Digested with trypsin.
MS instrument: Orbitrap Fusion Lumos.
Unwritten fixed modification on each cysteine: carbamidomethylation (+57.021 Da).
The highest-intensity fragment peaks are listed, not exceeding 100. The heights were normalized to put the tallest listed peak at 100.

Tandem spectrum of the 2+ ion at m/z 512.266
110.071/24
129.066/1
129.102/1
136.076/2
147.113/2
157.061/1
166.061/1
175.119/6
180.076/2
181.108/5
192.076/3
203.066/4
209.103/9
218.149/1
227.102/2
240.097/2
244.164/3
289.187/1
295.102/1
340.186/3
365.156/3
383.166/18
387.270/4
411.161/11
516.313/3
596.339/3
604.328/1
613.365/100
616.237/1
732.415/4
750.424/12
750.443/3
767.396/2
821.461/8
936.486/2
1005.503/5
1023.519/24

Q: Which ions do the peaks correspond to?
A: 175.12 -> y1 +R; 387.27 -> y3 +LV; 516.31 -> y4 +E; 613.37 -> y5 +P; 750.42 -> y6 +H; 821.46 -> y7 +A; 936.49 -> y8 +D; 203.07 -> b2 +SD; 411.16 -> b4 +AH; 596.34 -> y5-17; 732.42 -> y6-18; 383.17 -> a4; 1023.52 -> prec; 181.11 -> internal-AH-28; 209.10 -> internal-AH; 227.10 -> internal-PE; 340.19 -> internal-PEL; 110.07 -> imm. H

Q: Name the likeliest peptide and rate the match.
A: SDAHPELVR
Certainty: 99%

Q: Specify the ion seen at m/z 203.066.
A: The ion b2 gives the peak at m/z 203.066; it corresponds to the first 2 residues (SD), charge 1+.